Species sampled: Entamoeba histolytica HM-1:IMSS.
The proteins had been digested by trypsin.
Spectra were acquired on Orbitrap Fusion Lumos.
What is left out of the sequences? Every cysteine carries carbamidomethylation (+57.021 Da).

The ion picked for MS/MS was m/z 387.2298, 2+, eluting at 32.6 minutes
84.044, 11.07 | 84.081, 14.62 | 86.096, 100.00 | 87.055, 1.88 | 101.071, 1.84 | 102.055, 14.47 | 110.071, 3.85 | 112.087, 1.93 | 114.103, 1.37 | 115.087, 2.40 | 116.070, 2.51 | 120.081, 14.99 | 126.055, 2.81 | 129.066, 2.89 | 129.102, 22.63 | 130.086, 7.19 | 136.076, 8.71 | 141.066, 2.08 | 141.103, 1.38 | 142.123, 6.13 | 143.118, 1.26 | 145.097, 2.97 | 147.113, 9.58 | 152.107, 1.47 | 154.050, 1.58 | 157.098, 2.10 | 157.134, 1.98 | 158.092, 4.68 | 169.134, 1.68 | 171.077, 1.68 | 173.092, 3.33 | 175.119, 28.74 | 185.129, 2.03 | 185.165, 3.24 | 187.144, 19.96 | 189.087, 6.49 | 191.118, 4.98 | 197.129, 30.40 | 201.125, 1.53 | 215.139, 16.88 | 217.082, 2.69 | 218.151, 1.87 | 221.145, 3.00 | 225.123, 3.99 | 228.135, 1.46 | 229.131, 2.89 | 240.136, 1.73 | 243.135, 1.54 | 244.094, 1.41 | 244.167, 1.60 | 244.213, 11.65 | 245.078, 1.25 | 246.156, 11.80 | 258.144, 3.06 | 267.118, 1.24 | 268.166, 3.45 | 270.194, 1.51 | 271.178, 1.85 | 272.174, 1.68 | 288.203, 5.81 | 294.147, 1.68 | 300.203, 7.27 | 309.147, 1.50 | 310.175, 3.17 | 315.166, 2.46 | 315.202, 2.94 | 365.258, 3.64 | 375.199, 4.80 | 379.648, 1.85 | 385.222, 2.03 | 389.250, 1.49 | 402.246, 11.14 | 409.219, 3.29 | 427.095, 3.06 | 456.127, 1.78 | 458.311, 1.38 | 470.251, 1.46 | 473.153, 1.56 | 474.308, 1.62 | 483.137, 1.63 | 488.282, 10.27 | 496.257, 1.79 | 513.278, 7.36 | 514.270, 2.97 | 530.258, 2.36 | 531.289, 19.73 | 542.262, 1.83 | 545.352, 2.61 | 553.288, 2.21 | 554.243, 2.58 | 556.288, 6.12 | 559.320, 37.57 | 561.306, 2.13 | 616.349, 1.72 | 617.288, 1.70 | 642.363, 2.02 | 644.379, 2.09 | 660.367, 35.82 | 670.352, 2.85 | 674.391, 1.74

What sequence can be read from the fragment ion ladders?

Charge 2+ and m/z 387.2298 put the neutral mass of the precursor at 772.445 Da.

y ions, from the C-terminus, starting at water plus a proton (19.018):
y1 175.119: +156.101 = R
y2 246.156: +71.037 = A
y3 375.199: +129.043 = E
y4 488.282: +113.083 = L/I
y5 559.320: +71.038 = A
y6 660.367: +101.047 = T
Last y -> MH+ (whole peptide): 113.09 = L/I

Matched to ITALEAR, 772.444 Da calc. The mass differences alone cannot distinguish L from I.

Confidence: firm
Peak assignments: y1 (175.119), y2 (246.156), y3 (375.199), y4 (488.282), y5 (559.320), y6 (660.367), b2 (215.139), y1-NH3 (158.092), y2-NH3 (229.131), y6-H2O (642.363), b2-H2O (197.129), b3-H2O (268.166), a2 (187.144), internal TA-CO (145.097), internal AL-CO (157.134), internal TA (173.092), internal AL (185.129), internal LE-H2O (225.123), internal LE (243.135), immonium E-H2O (84.044), immonium L/I (86.096), immonium E (102.055), immonium R-NH3 (112.087)